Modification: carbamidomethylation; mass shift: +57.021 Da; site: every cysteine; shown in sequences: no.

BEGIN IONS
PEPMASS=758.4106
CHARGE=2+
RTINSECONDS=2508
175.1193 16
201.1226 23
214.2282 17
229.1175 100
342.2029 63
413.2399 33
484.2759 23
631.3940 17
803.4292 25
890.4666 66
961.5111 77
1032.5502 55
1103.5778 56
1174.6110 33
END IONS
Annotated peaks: 631.3940 = y6, 803.4292 = y8, 890.4666 = y9, 961.5111 = y10, 1032.5502 = y11, 1103.5778 = y12, 1174.6110 = y13, 229.1175 = b2, 342.2029 = b3, 413.2399 = b4, 484.2759 = b5, 201.1226 = a2
Candidate: DLLAAAASGDASAVRK
Estimated confidence: 99%
Modifications: none; Monoisotopic mass: 1514.8053 Da; Precursor error: +0.9 ppm; Intensity explained: 94%; Cleavages seen: 8 of 15; Measured neutral mass: 1514.807 Da

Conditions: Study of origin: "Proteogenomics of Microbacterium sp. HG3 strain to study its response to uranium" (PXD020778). Origin (species): Microbacterium sp. Experimental condition: strain: HG3. The protein sample was treated with trypsin for digestion. The mass spectrometer was Q Exactive HF.